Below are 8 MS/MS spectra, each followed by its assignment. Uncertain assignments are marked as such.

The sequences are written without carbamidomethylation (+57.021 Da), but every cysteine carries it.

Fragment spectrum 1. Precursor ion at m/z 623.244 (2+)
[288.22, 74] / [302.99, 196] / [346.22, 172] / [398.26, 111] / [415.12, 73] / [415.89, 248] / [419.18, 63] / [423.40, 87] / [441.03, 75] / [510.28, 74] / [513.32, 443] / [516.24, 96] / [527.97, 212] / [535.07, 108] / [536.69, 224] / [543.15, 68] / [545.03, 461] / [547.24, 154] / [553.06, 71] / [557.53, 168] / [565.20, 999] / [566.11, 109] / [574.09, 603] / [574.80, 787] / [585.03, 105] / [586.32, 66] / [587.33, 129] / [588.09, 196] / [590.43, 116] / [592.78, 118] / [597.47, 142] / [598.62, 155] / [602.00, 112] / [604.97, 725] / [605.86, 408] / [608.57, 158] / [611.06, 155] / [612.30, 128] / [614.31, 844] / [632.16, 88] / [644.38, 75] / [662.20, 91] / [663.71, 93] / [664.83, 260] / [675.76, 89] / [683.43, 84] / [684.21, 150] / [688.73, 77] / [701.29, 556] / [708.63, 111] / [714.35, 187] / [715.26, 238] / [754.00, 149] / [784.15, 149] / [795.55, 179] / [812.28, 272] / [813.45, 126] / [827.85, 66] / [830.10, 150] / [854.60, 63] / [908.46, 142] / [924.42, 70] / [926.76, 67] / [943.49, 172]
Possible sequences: {"[Acetyl]-MELESTS[Phospho]NGR": "fairly high", "[Acetyl]-MELEST[Phospho]SNGR": "very low"}
Localization is not certain.
Formula: C45H77N14O23PS | Monoisotopic mass: 1244.4744 Da | Matched intensity: 28% | Bond coverage: 5 of 9 | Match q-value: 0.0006
Ions assigned (first sequence):
302.99: b2
346.22: y3
398.26: b3-H2O
415.12: y4-H3PO4
513.32: y4
516.24: y5-H3PO4
545.03: b4
574.09: prec-H3PO4²⁺
632.16: b5
701.29: y6
715.26: b6-H2O
812.28: y7-H2O
813.45: y7-H2O 13C
943.49: y8

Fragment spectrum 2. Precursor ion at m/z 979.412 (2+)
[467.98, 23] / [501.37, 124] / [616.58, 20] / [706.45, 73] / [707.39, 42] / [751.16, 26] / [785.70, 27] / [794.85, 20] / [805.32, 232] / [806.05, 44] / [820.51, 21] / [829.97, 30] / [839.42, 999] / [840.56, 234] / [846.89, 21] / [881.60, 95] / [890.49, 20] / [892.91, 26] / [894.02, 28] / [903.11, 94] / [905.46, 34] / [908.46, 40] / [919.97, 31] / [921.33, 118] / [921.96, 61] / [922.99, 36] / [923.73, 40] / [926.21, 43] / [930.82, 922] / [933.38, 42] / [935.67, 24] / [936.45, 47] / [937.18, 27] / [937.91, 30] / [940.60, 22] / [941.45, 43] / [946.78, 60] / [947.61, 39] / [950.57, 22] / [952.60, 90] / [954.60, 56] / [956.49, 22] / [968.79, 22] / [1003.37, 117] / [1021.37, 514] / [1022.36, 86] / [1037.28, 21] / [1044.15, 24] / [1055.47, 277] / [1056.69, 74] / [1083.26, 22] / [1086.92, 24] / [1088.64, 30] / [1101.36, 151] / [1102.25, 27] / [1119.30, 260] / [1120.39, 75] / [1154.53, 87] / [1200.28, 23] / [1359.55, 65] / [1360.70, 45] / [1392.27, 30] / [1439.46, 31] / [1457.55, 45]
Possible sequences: {"SDS[Phospho]PVS[Phospho]AVSEPQLPEQK": "low", "S[Phospho]DSPVS[Phospho]AVSEPQLPEQK": "very low"}
Localization is not certain.
Ions assigned (first sequence):
501.37: y4
794.85: y14²⁺
805.32: b8-H3PO4
839.42: y7
840.56: y7 13C
903.11: b8
930.82: prec-H3PO4²⁺
1021.37: b10-H3PO4
1022.36: b10-H3PO4 13C
1055.47: y9
1101.36: b10-H2O
1102.25: b10-H2O 13C
1119.30: b10
1120.39: b10 13C
1154.53: y10
1359.55: b13-H3PO4
1360.70: b13-H3PO4 13C
1439.46: b13-H2O
1457.55: b13

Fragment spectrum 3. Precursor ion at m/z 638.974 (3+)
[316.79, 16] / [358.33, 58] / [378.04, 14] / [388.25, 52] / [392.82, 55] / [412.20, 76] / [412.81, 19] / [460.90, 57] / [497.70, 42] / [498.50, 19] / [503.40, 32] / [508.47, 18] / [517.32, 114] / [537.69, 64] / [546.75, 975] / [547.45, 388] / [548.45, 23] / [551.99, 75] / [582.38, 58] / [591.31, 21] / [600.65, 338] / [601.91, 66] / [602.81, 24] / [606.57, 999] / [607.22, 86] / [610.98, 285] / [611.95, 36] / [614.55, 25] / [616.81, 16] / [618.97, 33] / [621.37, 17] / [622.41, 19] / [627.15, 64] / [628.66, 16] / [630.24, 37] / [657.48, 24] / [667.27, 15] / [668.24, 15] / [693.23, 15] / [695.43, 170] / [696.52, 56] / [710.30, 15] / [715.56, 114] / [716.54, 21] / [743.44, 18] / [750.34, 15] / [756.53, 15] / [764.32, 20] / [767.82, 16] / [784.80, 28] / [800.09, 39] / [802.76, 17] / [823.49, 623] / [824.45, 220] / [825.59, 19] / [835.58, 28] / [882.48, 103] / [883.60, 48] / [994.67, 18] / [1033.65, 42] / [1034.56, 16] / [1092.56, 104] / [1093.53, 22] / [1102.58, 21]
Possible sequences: {"DRFYIQPLS[Phospho]PTEAAAR": "high"}
Formula: C82H128N23O28P | Monoisotopic mass: 1913.9037 Da | Matched intensity: 71% | Bond coverage: 10 of 15 | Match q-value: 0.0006
Ions assigned:
358.33: y7²⁺
388.25: y4
392.82: y8-H3PO4²⁺
460.90: b7²⁺
517.32: y5
546.75: y10²⁺
551.99: b9-H3PO4²⁺
582.38: b4
606.57: prec-H3PO4³⁺
610.98: y11²⁺
695.43: b5
696.52: b5 13C
715.56: b12-H3PO4²⁺ or y7
764.32: b12²⁺
800.09: b13²⁺
823.49: b6
824.45: b6 13C
835.58: b14²⁺
882.48: y8
883.60: y8 13C
1033.65: b8
1034.56: b8 13C
1092.56: y10
1093.53: y10 13C
1102.58: b9-H3PO4

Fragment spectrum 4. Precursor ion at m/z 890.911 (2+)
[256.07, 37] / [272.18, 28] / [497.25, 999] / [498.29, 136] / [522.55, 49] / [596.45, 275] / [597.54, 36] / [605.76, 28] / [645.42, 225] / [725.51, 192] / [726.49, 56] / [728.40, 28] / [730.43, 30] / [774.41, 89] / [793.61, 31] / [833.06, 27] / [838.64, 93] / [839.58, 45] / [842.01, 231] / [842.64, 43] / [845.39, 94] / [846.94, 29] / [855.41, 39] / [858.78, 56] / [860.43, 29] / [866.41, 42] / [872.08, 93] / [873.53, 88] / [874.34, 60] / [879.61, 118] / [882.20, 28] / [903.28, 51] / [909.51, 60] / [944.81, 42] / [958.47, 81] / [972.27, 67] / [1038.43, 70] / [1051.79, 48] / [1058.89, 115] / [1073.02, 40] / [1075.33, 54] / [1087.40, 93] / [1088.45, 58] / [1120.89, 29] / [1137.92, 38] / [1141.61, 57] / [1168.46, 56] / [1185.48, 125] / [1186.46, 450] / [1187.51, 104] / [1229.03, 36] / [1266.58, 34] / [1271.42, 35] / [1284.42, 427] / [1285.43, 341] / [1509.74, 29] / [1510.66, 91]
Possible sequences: {"VDS[Phospho]FDVEALEVPGAPR": "high"}
Formula: C75H118N19O29P | Monoisotopic mass: 1779.8080 Da | Matched intensity: 73% | Bond coverage: 6 of 15 | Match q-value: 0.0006
Ions assigned:
272.18: y2
497.25: y5
498.29: y5 13C
596.45: y6
597.54: y6 13C
645.42: b6-H3PO4
725.51: y7
726.49: y7 13C
774.41: b7-H3PO4
838.64: y8
839.58: y8 13C
842.01: prec-H3PO4²⁺
845.39: b8-H3PO4
872.08: b7
909.51: y9
958.47: b9-H3PO4
1087.40: b10-H3PO4
1088.45: b10-H3PO4 13C
1185.48: b10
1186.46: b11-H3PO4
1187.51: b11-H3PO4 13C
1266.58: b11-H2O
1284.42: b11
1285.43: b11 13C
1509.74: b14

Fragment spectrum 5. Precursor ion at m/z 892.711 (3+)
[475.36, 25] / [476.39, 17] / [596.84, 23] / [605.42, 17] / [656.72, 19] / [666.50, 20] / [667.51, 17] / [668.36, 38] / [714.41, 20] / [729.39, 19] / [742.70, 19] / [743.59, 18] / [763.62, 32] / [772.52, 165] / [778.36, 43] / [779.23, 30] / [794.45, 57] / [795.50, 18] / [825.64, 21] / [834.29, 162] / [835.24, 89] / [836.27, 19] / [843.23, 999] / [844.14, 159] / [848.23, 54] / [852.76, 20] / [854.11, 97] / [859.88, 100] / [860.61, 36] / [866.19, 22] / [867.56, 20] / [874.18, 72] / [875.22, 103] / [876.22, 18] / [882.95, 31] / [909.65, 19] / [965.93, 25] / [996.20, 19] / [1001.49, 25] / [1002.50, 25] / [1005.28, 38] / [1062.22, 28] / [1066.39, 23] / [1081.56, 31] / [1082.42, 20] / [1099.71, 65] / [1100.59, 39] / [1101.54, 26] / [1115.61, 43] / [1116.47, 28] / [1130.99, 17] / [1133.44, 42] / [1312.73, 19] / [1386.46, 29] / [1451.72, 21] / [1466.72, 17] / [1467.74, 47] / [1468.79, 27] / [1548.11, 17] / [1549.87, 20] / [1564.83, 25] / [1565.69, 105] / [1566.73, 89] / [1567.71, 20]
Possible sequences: {"TNSIENSGSDQPSS[Phospho]PSVLQTQS[Phospho]PR": "low", "TNSIENSGSDQPS[Phospho]SPSVLQTQS[Phospho]PR": "very low"}
Localization is not certain.
Ions assigned (first sequence):
596.84: y10²⁺
668.36: y5
772.52: y13²⁺
778.36: y6-H2O
875.22: b17-H2O²⁺
965.93: y17²⁺
1066.39: y19²⁺
1133.44: b11
1386.46: b14-H3PO4

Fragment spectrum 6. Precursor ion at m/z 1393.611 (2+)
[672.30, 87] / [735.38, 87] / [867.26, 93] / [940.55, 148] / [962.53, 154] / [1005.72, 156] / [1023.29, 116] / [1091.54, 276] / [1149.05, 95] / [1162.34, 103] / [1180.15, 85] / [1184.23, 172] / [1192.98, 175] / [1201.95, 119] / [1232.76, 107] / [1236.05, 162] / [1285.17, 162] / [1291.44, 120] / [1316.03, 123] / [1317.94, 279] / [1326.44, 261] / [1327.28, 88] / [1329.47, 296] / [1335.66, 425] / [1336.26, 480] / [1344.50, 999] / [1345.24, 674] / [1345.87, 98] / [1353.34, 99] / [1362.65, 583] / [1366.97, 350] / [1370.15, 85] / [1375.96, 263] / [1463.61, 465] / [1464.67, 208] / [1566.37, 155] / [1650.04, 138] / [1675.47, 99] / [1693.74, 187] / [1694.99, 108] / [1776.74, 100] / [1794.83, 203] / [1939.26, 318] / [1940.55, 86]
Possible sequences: {"KTEDLFLDEEAATTETSGLTS[Phospho]YPST": "low", "KTEDLFLDEEAATTETSGLTSYPS[Phospho]T": "very low", "KTEDLFLDEEAATTETSGLT[Phospho]SYPST": "very low", "KTEDLFLDEEAATTETS[Phospho]GLTSYPST": "very low"}
Localization is not certain.
Ions assigned (first sequence):
735.38: y6
962.53: b8
1091.54: b9
1192.98: b22-H3PO4²⁺
1285.17: b24-H3PO4²⁺
1344.50: prec-H3PO4²⁺
1362.65: b12
1463.61: b13
1464.67: b13 13C
1693.74: b15
1776.74: b16-H2O
1794.83: b16

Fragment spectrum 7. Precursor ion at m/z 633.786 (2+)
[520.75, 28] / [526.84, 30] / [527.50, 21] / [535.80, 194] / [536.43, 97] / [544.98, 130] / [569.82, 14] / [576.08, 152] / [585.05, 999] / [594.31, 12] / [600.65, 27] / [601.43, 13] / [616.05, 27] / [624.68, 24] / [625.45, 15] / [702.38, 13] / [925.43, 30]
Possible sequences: {"KRLS[Phospho]FSGS[Phospho]PK": "low", "KRLS[Phospho]FS[Phospho]GSPK": "very low", "KRLSFS[Phospho]GS[Phospho]PK": "very low"}
Localization is not certain.
Ions assigned (first sequence):
520.75: y9-H3PO4²⁺
585.05: prec-H3PO4²⁺
624.68: prec-H2O²⁺
925.43: b8-H3PO4

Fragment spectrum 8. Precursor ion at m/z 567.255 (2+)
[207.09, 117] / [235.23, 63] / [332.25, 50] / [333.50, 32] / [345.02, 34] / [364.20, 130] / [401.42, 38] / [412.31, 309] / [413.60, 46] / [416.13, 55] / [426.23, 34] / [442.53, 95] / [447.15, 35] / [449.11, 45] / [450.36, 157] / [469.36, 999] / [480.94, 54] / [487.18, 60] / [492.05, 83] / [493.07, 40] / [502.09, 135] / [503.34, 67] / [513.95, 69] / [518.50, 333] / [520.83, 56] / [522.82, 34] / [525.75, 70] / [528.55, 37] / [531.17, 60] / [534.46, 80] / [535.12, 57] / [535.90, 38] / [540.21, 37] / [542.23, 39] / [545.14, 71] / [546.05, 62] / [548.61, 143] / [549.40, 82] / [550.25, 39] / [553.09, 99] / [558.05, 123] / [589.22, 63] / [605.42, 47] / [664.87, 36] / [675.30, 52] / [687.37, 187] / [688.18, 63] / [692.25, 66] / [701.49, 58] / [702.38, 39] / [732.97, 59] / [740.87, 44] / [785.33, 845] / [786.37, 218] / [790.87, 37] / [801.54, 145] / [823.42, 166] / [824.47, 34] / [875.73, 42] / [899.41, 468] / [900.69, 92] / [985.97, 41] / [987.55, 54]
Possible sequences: {"SFNPVFGAS[Phospho]K": "high"}
Formula: C49H73N12O17P | Monoisotopic mass: 1132.4954 Da | Matched intensity: 43% | Bond coverage: 5 of 9 | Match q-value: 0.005
Ions assigned:
207.09: a2
235.23: b2
332.25: b3-NH3
450.36: y8²⁺
518.50: prec-H3PO4²⁺
545.14: b5
558.05: prec-H2O²⁺
589.22: y5
675.30: b6-NH3
687.37: y7-H3PO4
692.25: b6
785.33: y7
786.37: y7 13C
801.54: y8-H3PO4
899.41: y8
987.55: b9

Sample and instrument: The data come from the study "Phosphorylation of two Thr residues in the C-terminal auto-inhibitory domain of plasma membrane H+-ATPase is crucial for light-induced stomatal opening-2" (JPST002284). organism=Arabidopsis thaliana. Phosphoproteome analysis of Arabidopsis guard cell protoplasts from wild type and phot1-5 phot2-1 mutant, kept under red light with or without a blue light pulse. The aim is to find which H+-ATPase sites are phosphorylated in response to blue light in a phototropin-dependent way. Digestion: trypsin. Instrument: LTQ Orbitrap. Fragment m/z values are accurate only to about 0.5.